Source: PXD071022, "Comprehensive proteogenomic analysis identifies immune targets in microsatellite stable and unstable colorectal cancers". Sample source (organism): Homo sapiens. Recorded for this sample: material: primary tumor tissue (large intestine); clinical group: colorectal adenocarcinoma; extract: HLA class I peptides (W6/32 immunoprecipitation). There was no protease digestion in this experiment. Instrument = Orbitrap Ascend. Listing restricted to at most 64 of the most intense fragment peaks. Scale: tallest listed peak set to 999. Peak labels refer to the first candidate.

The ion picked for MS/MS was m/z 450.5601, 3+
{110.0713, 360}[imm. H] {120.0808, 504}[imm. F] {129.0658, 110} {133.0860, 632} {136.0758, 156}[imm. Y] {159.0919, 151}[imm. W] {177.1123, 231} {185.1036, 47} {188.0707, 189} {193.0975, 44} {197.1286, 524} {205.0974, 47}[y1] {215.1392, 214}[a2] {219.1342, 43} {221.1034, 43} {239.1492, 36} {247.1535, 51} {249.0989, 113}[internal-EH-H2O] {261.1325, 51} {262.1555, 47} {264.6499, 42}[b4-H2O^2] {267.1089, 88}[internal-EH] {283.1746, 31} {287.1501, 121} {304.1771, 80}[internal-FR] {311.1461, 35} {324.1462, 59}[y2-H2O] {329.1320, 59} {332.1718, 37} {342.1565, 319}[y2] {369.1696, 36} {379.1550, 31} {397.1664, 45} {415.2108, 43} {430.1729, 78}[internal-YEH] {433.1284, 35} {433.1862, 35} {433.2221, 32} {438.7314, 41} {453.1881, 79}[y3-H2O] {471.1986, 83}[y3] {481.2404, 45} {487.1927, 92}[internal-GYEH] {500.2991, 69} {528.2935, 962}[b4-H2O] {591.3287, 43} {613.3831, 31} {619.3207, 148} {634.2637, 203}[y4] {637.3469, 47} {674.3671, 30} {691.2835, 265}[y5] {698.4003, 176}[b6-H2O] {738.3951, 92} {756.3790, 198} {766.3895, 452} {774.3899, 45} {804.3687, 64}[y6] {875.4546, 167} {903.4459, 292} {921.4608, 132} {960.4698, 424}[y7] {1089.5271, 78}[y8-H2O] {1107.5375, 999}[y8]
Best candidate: EIFRLGYEHW - moderate, 75%; alternatively EIFRIGYEHW - very low, 25%
Precursor neutral mass: 1348.658 Da